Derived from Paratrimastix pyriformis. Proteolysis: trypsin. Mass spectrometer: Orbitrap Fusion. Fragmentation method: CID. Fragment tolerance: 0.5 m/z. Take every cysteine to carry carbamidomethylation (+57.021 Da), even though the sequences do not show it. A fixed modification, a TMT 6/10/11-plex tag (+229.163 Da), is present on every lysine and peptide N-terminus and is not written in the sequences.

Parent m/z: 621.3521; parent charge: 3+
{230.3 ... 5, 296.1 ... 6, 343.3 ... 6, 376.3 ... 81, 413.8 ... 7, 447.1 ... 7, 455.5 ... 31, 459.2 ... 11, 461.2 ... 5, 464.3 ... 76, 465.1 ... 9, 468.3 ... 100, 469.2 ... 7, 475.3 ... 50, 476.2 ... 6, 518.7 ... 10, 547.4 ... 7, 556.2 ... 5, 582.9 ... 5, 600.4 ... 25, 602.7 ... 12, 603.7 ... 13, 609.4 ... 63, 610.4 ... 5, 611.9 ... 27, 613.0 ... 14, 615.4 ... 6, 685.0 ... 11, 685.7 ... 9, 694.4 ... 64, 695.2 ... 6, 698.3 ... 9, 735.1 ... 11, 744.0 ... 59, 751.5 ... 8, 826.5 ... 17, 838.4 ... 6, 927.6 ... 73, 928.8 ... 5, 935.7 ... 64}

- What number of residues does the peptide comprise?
  A total of 13 residues.

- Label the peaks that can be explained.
  - b1, 343.3
- y1, 376.3
- b6++, 413.8
- b7-H2O++, 455.5
- y6-H2O++ or a3, 459.2
- b7++, 464.3
- y6++, 468.3
- y2, 475.3
- y2 M+1, 476.2
- y7++, 518.7
- b9-H2O++, 547.4
- y8++, 582.9
- b10-H2O++, 611.9
- precursor-H2O+++, 615.4
- b11++, 694.4
- b5, 698.3
- b12-H2O++, 735.1
- b12++, 744.0
- y4, 751.5
- b6, 826.5
- b7, 927.6
- y6, 935.7

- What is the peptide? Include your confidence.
  ISGPNQTPSEFVK
Confidence: very high

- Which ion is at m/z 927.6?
  At m/z 927.6 the ion is b7, which denotes the first 7 residues (ISGPNQT), charge 1+.

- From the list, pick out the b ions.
  b1, b5, b6, b7, b11 and b12.

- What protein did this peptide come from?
  peptidylprolyl isomerase (PAPYR_5019, A0ABQ8UNS6), residues 84 to 96.